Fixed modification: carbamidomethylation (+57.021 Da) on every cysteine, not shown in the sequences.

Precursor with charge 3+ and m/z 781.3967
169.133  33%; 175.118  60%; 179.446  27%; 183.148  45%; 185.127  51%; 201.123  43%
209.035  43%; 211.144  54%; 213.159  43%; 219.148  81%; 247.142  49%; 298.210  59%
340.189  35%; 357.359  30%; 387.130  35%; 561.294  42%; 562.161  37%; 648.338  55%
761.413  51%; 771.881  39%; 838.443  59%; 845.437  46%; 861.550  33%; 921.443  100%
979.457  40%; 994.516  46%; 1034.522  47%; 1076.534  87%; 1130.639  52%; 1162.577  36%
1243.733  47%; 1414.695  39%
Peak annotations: y1 (175.12) | y5 (561.29) | y6 (648.34) | y7 (761.41) | y8 (921.44) | b9 (994.52) | y9 (1034.52) | y18-H2O++ (1076.53) | y10 (1162.58)
Peptide: ATSLEEHLLWQLCLSGLSER
Confidence: high
Other candidates: none
Calculated monoisotopic mass: 2341.1736 Da
Precursor error: -2.3 ppm
Share of listed intensity explained: 34%
Cleavages seen: 8 of 19
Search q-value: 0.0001
Protein match: RNA polymerase, sigma-54 (Sigma N) factor (rpoN, A0A0K2G9L8)
Protein's organism: Nitrospira moscoviensis
Order not shown by the fragments: A1-L9, G16-E19

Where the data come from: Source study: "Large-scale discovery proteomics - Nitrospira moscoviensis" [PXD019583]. Sample origin: Nitrospira moscoviensis. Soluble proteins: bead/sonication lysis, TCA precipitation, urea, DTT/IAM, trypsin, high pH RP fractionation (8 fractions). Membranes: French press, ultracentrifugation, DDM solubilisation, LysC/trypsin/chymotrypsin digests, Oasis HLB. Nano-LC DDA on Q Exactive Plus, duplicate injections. The sample: run type: fraction series; strain: M-1; genome: NZ_CP011801.1; material: cells; medium: NOB mineral salts medium with nitrite; setting: membrane bioreactor, steady state; extract: soluble protein fraction, high pH reversed-phase fractionated; fraction: high pH fraction 7. Digestion protease: trypsin.